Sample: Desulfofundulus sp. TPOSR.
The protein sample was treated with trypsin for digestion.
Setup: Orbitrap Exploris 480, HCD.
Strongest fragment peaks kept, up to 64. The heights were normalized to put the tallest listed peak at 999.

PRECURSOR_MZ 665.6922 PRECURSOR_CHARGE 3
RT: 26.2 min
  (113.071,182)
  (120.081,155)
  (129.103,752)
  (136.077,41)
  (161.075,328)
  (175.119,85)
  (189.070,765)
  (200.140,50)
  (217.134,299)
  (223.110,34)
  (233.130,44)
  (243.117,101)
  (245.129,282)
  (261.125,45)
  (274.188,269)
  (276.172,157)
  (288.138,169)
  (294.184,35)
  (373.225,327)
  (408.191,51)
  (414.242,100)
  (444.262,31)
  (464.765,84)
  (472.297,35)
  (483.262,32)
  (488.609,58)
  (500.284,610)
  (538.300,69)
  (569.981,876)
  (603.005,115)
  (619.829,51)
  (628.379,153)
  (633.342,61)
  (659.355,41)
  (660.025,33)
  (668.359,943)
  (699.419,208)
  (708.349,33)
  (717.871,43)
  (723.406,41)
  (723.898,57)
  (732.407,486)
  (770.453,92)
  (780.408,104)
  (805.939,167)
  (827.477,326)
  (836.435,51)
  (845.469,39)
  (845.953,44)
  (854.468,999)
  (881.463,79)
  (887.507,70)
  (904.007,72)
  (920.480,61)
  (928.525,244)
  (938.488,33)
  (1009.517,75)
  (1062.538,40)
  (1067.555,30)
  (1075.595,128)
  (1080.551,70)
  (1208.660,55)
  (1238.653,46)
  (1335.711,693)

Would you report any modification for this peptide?
No, none to report.

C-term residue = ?
It is arginine (R).

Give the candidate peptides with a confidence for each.
GMVPFKPYFTGAAKPEVR
Confidence in the match: firm, 99%
Not ruled out: none

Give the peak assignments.
immonium F 120.081; immonium Y 136.077; a2 161.075; y1 175.119; b2 189.070; internal-AK 200.140; internal-PF-CO 217.134; internal-PY-CO 233.130; internal-PF 245.129; internal-PY 261.125; y2 274.188; internal-FK 276.172; b3 288.138; internal-PFK 373.225; internal-PYF 408.191; y8 2+ 414.242; y9 2+ 464.765; internal-VPFK 472.297; y4-NH3 483.262; y4 500.284; y10 2+ 538.300; y15 3+ 569.981; y16 3+ 603.005; y11 2+ 619.829; y5 628.379; internal-PFKPY 633.342; y12-H2O 2+ 659.355; y12 2+ 668.359; y6 699.419; y13-H2O 2+ 723.406; y13-NH3 2+ 723.898; y13 2+ 732.407; y7 770.453; internal-PFKPYF 780.408; y14 2+ 805.939; y8 827.477; y15-H2O 2+ 845.469; y15-NH3 2+ 845.953; y15 2+ 854.468; y16 2+ 904.007; b8 920.480; y9 928.525; y10 1075.595; y11 1238.653; y12 1335.711